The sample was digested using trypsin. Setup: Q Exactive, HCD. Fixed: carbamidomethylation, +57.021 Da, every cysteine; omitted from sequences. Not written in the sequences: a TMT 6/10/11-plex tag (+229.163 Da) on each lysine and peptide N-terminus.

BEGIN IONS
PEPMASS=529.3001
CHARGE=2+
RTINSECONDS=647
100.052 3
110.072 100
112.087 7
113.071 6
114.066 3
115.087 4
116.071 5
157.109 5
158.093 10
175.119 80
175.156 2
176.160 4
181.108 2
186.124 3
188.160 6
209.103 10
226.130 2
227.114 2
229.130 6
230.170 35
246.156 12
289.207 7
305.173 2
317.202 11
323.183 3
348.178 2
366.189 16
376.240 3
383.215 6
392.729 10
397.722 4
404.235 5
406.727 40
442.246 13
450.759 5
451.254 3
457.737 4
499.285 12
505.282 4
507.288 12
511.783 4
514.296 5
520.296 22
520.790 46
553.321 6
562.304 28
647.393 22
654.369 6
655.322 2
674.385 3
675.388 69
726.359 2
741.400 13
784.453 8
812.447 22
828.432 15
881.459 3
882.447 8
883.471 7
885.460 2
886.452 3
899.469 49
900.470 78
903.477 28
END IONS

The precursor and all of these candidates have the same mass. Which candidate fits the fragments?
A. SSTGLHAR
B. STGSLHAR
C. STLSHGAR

Chosen: A (SSTGLHAR). A count of matched b and y ions gives 14 for A, 11 for B and 8 for C.

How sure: almost certain
Peak identities: 175.119 [y1], 246.156 [y2], 383.215 [y3], 553.321 [y5], 654.369 [y6], 741.400 [y7], 317.202 [b1], 404.235 [b2], 505.282 [b3], 562.304 [b4], 675.388 [b5], 812.447 [b6], 406.727 [b6++], 442.246 [b7++], 157.109 [y1-H2O], 158.093 [y1-NH3], 229.130 [y2-NH3], 366.189 [y3-NH3], 397.722 [b6-H2O++], 289.207 [a1], 376.240 [a2], 647.393 [a5], 784.453 [a6], 520.296 [precursor-H2O++], 520.790 [precursor-NH3++], 181.108 [int. HA-CO], 209.103 [int. HA], 110.072 [immonium H], 112.087 [immonium R-NH3], 230.170 [cleaved tag]